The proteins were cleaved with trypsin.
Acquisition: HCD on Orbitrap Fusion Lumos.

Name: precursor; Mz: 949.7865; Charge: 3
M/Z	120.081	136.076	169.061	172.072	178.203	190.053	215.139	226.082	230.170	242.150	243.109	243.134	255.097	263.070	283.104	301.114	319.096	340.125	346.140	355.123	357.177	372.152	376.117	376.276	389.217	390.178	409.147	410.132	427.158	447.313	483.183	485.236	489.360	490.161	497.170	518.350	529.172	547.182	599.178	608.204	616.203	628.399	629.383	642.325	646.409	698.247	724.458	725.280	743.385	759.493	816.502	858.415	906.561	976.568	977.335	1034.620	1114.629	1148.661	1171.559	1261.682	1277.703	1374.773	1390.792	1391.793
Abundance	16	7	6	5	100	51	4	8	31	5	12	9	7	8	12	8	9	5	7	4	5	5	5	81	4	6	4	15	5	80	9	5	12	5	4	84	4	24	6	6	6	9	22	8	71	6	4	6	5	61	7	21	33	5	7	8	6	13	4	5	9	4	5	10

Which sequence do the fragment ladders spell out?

The 3+ precursor at m/z 949.7865 corresponds to a neutral mass of 2846.338 Da.

The y series is read from the C-terminus and starts from water plus a proton (19.018):
y1 376.276: +357.258 = K(+229.16)
y2 447.313: +71.037 = A
y3 518.350: +71.037 = A
y4 646.409: +128.059 = Q
y5 759.493: +113.084 = L/I
y6 906.561: +147.068 = F
y7 1034.620: +128.059 = Q
y8 1148.661: +114.041 = N
y9 1277.703: +129.042 = E
y10 1390.792: +113.089 = L/I
From the end of the y ladder to the whole peptide (MH+): 1456.55 = a stretch that the mass alone does not identify

Reading the b ions from the N-terminus, with a proton (1.007) as the start:
b1 190.053: +189.046 = M(+15.99) with the terminal +42.01
b2 319.096: +129.043 = E
b3 376.117: +57.021 = G
b4 490.161: +114.044 = N
b5 547.182: +57.021 = G

Across the two ladders, b 547.182 to the complement of y 1390.792: 910.38 = a stretch that the mass alone does not identify

Partial sequence: [Acetyl]-M[Oxidation]EGNG{910.38}LENQFLQAAK[TMT6plex]. Read L as L or I.

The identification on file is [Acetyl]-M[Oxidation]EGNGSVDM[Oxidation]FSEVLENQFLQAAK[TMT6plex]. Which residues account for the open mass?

910.38 = SVDM[Oxidation]FSEV (calculated 910.374)
The peptide's calculated mass is 2846.331 Da.

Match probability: 99%
Fragment ions: 120.081 = F immonium, 172.072 = int. GN, 190.053 = b1+, 215.139 = int. LE-CO, 230.170 = whole tag, 242.150 = int. LQ, 243.109 = int. NQ, 243.134 = int. LE, 255.097 = b2-CH4SO+, 263.070 = int. DM[Oxidation], 283.104 = int. EGN-H2O, 301.114 = int. EGN, 319.096 = b2+, 357.177 = int. LEN, 372.152 = int. ENQ, 376.117 = b3+, 376.276 = y1+, 389.217 = int. QFL, 390.178 = int. NQF, 447.313 = y2+, 483.183 = b5-CH4SO+, 485.236 = int. LENQ, 490.161 = b4+, 497.170 = int. DM[Oxidation]FS, 518.350 = y3+, 529.172 = b5-H2O+, 547.182 = b5+, 616.203 = b6-H2O+, 628.399 = y4-H2O+, 629.383 = y4-NH3+, 646.409 = y4+, 759.493 = y5+, 906.561 = y6+, 977.335 = b9-H2O+, 1034.620 = y7+, 1148.661 = y8+, 1277.703 = y9+, 1390.792 = y10+